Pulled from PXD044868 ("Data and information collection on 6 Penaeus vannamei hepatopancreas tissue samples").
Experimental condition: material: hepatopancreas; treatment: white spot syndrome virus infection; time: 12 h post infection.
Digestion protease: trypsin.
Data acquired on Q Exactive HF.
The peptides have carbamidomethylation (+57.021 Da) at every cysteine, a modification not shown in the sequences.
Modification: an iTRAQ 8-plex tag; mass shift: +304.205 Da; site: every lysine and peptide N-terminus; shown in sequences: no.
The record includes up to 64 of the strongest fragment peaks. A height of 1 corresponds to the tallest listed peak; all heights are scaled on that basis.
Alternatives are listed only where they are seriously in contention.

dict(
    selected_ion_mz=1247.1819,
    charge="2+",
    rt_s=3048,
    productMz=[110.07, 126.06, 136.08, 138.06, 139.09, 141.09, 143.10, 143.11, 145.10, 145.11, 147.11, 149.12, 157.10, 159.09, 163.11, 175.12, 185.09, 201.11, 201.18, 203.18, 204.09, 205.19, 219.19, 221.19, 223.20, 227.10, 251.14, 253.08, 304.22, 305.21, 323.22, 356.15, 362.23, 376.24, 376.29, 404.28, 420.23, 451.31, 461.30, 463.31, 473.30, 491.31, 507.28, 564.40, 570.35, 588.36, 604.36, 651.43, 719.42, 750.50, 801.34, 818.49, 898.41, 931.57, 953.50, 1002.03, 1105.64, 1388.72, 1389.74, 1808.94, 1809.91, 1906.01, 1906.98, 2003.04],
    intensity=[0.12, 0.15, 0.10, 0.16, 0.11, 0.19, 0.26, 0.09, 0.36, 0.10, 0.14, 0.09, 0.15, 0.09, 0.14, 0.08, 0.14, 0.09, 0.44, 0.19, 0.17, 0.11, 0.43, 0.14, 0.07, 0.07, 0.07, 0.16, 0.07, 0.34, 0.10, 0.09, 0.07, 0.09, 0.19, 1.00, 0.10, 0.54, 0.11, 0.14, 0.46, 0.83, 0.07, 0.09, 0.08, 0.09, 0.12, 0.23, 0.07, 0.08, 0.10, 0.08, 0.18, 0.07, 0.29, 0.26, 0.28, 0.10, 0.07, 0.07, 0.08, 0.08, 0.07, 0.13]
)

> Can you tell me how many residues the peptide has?
17 residues in total.

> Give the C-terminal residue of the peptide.
Lysine, written K.

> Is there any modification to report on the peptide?
No modification to report.

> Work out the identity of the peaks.
y1: 451.31
y2: 564.40
y3: 651.43
y4: 750.50
y7: 1105.64
y13: 1808.94
y14: 1906.01
y14++: 953.50
y15: 2003.04
y15++: 1002.03
b1: 404.28
b2: 491.31
b3: 588.36
b10: 1388.72
b2-H2O: 473.30
b3-H2O: 570.35
a1: 376.29
a2: 463.31
int. SP-CO: 157.10
int. SP: 185.09
int. EP: 227.10
int. EPE: 356.15
W immonium: 159.09

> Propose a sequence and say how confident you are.
VSPPPGWSFEPEEVSLK 99%